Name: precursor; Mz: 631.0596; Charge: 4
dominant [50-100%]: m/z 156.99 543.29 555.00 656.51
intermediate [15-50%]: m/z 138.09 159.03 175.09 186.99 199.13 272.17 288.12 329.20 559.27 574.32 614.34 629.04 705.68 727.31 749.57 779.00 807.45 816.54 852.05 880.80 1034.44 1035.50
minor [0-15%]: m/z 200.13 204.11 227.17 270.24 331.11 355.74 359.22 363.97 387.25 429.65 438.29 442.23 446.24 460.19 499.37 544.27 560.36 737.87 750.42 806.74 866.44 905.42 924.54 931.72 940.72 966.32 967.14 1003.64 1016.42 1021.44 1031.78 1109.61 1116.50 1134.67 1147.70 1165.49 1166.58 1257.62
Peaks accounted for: [(156.99, "y1-H2O"), (543.29, "y5"), (629.04, "y12++"), (807.45, "y21+++"), (272.17, "y2"), (159.03, "imm(W)"), (288.12, "b2"), (329.20, "y3"), (175.09, "y1"), (940.72, "b16++"), (442.23, "y4"), (1116.50, "b20-H2O++")]
Likeliest peptide: TWHHLNSFLETHSSSDVTIGPR (confidence 99%)
Modifications: none
Calculated monoisotopic mass: 2520.2146 Da
Matched intensity: 25%
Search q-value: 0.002
Source protein: Neuron navigator 3 (Nav3, Q80TN7)
Species: Mus musculus
Precursor neutral mass: 2520.209 Da
Order taken from the database: H3-E10, T11-D16

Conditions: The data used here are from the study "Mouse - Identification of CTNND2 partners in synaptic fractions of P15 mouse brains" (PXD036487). Biological source: Mus musculus. The sample: strain: Swiss; material: brain synaptic membrane fraction; time: postnatal day 15. Protease: trypsin. Spectra from Orbitrap Fusion, fragmentation method HCD. Fragment tolerance: 0.5 m/z.